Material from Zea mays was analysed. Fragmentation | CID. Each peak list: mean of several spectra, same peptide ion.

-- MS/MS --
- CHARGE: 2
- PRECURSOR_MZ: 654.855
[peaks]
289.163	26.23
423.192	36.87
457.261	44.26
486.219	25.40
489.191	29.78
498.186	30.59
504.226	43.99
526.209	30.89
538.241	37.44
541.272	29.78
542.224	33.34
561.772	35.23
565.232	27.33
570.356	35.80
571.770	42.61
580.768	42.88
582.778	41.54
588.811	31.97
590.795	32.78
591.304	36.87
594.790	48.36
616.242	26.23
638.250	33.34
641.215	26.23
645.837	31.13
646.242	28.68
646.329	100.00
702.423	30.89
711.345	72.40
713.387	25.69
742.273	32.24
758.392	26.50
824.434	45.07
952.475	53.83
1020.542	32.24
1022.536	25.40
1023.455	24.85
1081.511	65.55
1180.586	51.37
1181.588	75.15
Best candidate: KVEQLDVAHNR, 0.99
Molecular formula: C55H93N19O18 | Calculated mass: 1307.6946 Da | Share of listed intensity explained: 48% | Cleavages seen: 7 of 10 | Order not shown by the fragments: V7-H9, N10-R11
Interpreted peaks:
y2 289.16
internal DVAH 423.19
internal EQLD 486.22
y9²⁺ 541.27
y10²⁺ 590.80
y10²⁺ M+1 591.30
precursor-H2O²⁺ 645.84
precursor-NH3²⁺ 646.33
y6 711.35
b6 713.39
y7 824.43
y8 952.48
b9 1020.54
y9 1081.51
y10 1180.59
y10 M+1 1181.59